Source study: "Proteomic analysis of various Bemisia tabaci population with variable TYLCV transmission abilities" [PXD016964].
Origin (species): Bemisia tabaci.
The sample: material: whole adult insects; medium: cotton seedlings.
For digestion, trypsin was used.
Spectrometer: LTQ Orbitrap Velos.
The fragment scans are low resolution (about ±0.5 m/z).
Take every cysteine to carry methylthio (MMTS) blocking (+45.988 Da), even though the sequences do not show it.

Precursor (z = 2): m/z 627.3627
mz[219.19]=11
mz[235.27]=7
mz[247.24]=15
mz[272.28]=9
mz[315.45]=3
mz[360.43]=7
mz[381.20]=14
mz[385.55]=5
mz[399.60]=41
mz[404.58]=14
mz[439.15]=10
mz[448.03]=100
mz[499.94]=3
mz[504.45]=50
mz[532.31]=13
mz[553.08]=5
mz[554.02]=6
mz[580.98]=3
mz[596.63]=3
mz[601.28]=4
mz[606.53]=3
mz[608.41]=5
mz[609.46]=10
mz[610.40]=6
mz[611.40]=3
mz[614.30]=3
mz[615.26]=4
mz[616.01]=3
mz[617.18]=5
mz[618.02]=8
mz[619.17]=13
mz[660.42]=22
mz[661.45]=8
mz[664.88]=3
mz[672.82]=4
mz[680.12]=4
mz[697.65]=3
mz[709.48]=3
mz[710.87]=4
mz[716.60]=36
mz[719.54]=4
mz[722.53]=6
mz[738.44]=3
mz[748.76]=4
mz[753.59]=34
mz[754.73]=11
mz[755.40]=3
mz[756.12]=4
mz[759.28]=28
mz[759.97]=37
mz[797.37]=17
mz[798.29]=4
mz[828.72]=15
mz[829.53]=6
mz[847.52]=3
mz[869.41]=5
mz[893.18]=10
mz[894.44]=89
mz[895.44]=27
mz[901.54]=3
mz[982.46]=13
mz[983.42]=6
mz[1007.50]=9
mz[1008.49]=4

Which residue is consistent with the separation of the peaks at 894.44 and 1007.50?
Delta = 113.06; match: leucine or isoleucine (L/I) (residue mass 113.08).

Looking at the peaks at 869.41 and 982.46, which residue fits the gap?
Subtraction gives 113.05, which matches the residue mass of leucine or isoleucine (L/I) (113.08).

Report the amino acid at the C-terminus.
Residue: arginine (R).

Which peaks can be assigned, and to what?
219.19 a2, 247.24 b2, 272.28 y2, 399.60 y6++, 439.15 b4-H2O, 448.03 y7++, 504.45 y8++, 532.31 y4, 619.17 prec-NH3++, 660.42 y5, 661.45 y5 iso1, 722.53 b6, 797.37 y6, 798.29 y6 iso1, 869.41 b7, 894.44 y7, 895.44 y7 iso1, 982.46 b8, 983.42 b8 iso1, 1007.50 y8, 1008.49 y8 iso1

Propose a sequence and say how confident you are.
1. FVLPHQFIPR | 99%

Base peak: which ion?
For m/z 448.03, the assignment is y7++: the last 7 residues (PHQFIPR), charge 2+.

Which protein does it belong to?
Glycerol-3-phosphate dehydrogenase [NAD(+)] (BEMITA_LOCUS2046, A0A9P0EZL5), residues 23 to 32 (not unique: other genes encoding it, 1).

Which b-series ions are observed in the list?
b2, b6, b7 and b8.